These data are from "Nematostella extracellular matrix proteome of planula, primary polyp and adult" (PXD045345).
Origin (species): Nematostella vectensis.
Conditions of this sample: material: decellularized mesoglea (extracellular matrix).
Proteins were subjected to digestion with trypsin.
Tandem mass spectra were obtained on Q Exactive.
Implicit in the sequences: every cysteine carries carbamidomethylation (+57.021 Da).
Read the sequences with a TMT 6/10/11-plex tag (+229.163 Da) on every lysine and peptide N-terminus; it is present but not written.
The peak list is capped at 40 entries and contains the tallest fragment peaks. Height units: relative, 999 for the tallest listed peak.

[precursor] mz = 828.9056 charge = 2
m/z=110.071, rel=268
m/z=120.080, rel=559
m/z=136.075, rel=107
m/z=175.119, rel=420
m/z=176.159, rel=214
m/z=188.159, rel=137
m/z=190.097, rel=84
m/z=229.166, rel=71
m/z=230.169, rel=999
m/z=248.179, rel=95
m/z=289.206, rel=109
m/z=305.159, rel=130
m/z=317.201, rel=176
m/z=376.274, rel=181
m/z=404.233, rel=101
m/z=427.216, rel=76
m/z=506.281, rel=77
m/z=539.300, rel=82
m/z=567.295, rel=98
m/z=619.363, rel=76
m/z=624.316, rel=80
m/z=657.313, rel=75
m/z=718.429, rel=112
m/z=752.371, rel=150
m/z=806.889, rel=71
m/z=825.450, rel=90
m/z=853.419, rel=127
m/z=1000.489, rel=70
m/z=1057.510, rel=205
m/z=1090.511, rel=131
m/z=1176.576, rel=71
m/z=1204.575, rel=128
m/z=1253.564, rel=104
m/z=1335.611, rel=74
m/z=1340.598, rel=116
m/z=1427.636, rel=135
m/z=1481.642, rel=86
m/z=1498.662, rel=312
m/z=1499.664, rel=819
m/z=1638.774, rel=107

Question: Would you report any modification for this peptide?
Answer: Nope.

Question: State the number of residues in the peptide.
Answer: 12 residues long.

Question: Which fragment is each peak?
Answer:
mz,ion
175.119,y1 +R
657.313,y5
1090.511,y9
1253.564,y10 +Y
1340.598,y11 +S
317.201,b1 +S
404.233,b2 +S
567.295,b3 +Y
624.316,b4 +G
752.371,b5 +Q
853.419,b6 +T
1000.489,b7 +F
1057.510,b8 +G
1204.575,b9 +F
1335.611,b10 +M
305.159,y2-NH3
289.206,a1
539.300,a3
1176.576,a9
120.080,imm. F
136.075,imm. Y
230.169,tag ion

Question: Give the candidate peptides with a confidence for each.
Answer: SSYGQTFGFMFR (prob. 0.99)

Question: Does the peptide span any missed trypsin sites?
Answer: The peptide contains none.